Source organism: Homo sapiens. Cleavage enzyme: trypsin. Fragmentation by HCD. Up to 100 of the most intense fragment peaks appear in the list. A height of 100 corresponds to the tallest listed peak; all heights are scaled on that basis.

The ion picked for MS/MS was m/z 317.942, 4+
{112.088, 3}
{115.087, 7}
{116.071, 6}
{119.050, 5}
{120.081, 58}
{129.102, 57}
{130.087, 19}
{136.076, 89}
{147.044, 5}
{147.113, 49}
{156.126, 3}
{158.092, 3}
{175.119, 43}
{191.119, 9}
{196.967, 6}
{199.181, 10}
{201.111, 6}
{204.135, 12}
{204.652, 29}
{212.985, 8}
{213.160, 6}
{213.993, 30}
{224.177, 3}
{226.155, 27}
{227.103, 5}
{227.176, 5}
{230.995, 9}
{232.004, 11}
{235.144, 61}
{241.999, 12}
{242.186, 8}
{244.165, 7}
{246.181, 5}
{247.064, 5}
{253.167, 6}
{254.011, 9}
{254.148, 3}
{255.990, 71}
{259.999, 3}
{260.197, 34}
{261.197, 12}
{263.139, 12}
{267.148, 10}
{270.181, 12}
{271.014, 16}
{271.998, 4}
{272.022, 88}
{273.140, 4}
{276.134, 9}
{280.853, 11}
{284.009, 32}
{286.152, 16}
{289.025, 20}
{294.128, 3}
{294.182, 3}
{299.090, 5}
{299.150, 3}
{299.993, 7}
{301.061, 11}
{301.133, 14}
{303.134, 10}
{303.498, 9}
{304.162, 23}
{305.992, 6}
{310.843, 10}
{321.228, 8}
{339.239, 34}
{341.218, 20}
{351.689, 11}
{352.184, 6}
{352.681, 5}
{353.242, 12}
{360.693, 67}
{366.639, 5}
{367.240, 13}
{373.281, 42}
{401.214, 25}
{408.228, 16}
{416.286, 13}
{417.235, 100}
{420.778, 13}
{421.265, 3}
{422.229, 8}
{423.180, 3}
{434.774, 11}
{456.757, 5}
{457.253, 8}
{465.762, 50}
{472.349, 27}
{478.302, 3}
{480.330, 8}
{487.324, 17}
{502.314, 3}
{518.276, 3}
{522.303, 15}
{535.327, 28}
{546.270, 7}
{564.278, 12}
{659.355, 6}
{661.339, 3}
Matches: {"PKLPLRYPER": "99%"}
Modified residues: none
Formula: C59H97N17O14
Calculated monoisotopic mass: 1267.7401 Da
Bond coverage: 8 of 9
Protein: Alpha-S1-casein (CSN1S1, P47710)
Precursor neutral mass: 1267.739 Da
Order not shown by the fragments: P1-K2
What each peak is: 175.119: y1 | 304.162: y2 | 401.214: y3 | 201.111: y3^2 | 564.278: y4 | 360.693: y5^2 | 417.235: y6^2 | 465.762: y7^2 | 310.843: y7^3 | 522.303: y8^2 | 226.155: b2 | 339.239: b3 | 353.242: b6^2 | 434.774: b7^2 | 158.092: y1-NH3 | 286.152: y2-H2O | 546.270: y4-H2O | 351.689: y5-H2O^2 | 352.184: y5-NH3^2 | 408.228: y6-H2O^2 | 456.757: y7-H2O^2 | 457.253: y7-NH3^2 | 321.228: b3-H2O | 480.330: LPLR internal | 112.088: immonium R-NH3 | 136.076: immonium Y